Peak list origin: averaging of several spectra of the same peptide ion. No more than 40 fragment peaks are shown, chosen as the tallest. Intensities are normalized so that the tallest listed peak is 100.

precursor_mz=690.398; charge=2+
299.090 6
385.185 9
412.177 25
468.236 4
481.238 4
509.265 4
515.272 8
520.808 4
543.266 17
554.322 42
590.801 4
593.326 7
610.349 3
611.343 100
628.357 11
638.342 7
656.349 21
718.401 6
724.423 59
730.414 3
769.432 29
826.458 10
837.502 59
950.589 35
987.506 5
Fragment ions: 554.322 = y6, 611.343 = y7 +G, 724.423 = y8 +I, 837.502 = y9 +L, 950.589 = y10 +L, 543.266 = b6, 656.349 = b7 +L, 769.432 = b8 +I, 826.458 = b9 +G, 299.090 = b4-H2O, 412.177 = b5-H2O, 638.342 = b7-H2O, 515.272 = a6, 628.357 = a7
Candidates, best first: {"DGGSLLLIGPPGVGK": "highly likely"}
Chemical formula: C62H106N16O19 | Intensity explained: 89% | Residues whose order the peaks leave open: D1-L5, P10-K15

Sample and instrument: Sample origin: Zea mays. These are CID spectra.